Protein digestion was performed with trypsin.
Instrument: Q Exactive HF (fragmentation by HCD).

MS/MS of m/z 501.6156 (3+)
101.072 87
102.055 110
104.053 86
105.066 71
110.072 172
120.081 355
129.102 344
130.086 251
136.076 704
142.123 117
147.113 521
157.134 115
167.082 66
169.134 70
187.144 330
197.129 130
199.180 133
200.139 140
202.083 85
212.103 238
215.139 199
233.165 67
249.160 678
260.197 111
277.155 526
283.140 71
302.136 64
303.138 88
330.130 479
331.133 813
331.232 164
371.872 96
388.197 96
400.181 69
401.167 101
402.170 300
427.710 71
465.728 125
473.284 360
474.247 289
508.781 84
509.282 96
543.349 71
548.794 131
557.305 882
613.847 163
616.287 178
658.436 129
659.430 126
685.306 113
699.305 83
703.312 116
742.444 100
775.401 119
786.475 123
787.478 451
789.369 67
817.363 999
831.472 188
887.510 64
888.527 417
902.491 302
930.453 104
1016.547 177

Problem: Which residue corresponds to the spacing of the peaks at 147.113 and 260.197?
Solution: The two peaks differ by 113.084; this matches leucine or isoleucine (L/I), residue mass 113.084.

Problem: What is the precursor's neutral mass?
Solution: With 1.00728 as the proton mass, (m/z − 1.00728) × 3 = 1501.825 Da.

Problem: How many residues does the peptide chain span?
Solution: Length: 14 residues.

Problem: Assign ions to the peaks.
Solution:
  147.113 y1 +K
  260.197 y2 +I
  331.232 y3 +A
  659.430 y6 +ATR
  831.472 y8 +GD
  902.491 y9 +A
  1016.547 y10 +N
  508.781 y10(2+)
  557.305 y11(2+) +P
  371.872 y11(3+)
  613.847 y12(2+) +I
  277.155 b2 +YL
  129.102 y1-H2O
  130.086 y1-NH3
  548.794 y11-NH3(2+)
  249.160 a2
  283.140 internal-PNA
  136.076 imm Y
  509.282 y10(2+)+i

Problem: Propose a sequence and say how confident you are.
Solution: YLIPNAGDATRAIK (very strong, 99%)